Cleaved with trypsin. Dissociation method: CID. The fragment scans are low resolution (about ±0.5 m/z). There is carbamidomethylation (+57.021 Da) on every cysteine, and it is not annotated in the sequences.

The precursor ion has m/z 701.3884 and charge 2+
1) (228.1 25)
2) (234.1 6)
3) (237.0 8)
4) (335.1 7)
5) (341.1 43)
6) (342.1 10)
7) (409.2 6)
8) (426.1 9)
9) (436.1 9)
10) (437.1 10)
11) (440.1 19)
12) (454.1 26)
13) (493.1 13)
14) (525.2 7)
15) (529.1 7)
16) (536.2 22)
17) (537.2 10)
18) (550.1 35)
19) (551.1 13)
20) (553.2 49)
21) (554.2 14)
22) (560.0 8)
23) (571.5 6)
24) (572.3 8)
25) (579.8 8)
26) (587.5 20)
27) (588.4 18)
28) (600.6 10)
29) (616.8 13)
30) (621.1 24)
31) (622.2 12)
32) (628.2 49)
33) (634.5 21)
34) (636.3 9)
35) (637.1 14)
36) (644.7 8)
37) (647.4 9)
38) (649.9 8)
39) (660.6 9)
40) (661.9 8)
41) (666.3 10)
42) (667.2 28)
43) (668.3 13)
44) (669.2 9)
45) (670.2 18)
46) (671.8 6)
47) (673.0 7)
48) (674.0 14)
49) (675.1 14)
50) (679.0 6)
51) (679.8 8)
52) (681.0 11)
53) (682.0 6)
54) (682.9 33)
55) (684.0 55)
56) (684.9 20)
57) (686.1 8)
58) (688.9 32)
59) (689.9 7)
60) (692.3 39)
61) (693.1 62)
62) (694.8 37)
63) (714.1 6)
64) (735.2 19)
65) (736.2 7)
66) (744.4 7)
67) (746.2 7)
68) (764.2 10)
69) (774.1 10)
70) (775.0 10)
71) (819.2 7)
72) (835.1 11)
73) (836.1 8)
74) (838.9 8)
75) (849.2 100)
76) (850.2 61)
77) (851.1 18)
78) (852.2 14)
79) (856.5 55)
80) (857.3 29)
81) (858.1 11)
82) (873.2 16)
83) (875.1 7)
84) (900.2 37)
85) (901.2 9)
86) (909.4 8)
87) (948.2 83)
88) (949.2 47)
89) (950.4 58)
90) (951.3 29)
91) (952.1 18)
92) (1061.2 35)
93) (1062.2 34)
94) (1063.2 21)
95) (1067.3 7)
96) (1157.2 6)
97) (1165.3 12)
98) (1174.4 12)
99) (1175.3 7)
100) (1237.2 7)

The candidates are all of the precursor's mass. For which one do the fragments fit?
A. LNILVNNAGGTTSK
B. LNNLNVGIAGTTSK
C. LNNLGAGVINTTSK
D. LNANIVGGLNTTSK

The answer is A, LNILVNNAGGTTSK.

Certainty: 0.99
Fragment matches:
- 228.1: b2
- 234.1: y2
- 335.1: y3
- 341.1: b3
- 426.1: a4
- 436.1: y4 or b4-H2O
- 437.1: b4-NH3
- 454.1: b4
- 493.1: y5
- 525.2: a5
- 536.2: b5-NH3
- 537.2: b5-NH3 isotope
- 550.1: y6
- 551.1: y6 isotope
- 553.2: b5
- 554.2: b5 isotope
- 621.1: y7
- 622.2: y7 isotope
- 644.7: y13 2+
- 667.2: b6
- 668.3: b6 isotope
- 692.3: prec-H2O 2+
- 693.1: prec-NH3 2+
- 735.2: y8
- 736.2: y8 isotope
- 764.2: b7-NH3
- 849.2: y9
- 850.2: y9 isotope
- 909.4: b9
- 948.2: y10
- 949.2: y10 isotope
- 1061.2: y11
- 1067.3: b11
- 1174.4: y12
- 1175.3: y12 isotope